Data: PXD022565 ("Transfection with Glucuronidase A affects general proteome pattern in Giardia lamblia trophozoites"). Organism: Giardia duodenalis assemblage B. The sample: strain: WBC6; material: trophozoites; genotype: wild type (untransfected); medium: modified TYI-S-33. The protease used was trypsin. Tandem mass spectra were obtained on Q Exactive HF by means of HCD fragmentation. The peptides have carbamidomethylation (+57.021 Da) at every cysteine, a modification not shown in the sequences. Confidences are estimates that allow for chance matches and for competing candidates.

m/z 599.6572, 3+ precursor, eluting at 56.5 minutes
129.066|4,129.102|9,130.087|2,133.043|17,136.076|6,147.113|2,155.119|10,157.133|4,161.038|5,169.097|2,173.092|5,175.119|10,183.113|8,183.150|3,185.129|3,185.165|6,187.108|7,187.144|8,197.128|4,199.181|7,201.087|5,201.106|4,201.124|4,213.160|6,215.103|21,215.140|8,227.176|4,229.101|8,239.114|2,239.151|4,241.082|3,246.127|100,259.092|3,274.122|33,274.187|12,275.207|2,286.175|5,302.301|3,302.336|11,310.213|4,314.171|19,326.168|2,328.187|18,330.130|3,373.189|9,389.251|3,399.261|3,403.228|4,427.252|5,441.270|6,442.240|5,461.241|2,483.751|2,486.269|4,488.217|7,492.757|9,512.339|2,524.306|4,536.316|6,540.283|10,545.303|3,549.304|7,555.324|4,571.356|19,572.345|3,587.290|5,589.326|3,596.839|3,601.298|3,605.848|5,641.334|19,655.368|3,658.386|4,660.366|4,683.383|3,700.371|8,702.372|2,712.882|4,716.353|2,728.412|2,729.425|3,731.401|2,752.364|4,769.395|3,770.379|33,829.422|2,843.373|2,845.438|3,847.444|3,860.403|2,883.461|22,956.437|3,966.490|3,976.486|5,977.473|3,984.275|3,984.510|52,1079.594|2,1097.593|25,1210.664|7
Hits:
* CLVDVLLTIETHEVR: 99%
Calculated mass: 1795.9502 Da | Intensity explained: 70% | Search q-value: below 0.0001 | Order not shown by the fragments: C1-L2
Fragment assignments: a1 133.043, y1 175.119, int(LV-CO) 185.165, int(VD-CO) 187.108, int(LT-CO) 187.144, int(LT-H2O) 197.128, int(LL-CO) 199.181, int(LV) 213.160, int(VD) 215.103, int(LT) 215.140, int(LL) 227.176, int(TH) 239.114, a2 246.127, b2 274.122, y2 274.187, int(VDV) 314.171, int(LVD) 328.187, b3 373.189, y3 403.228, int(LVDV) 427.252, int(DVLL) 441.270, y7^2 442.240, y8-H2O^2 483.751, b4 488.217, y8^2 492.757, y4 540.283, y9^2 549.304, b5 587.290, y10-H2O^2 596.839, y10^2 605.848, y5 641.334, y11^2 655.368, b6 700.371, y12^2 712.882, y6-H2O 752.364, y6 770.379, y7 883.461, y8-H2O 966.490, y8 984.510, y9-H2O 1079.594, y9 1097.593, y10 1210.664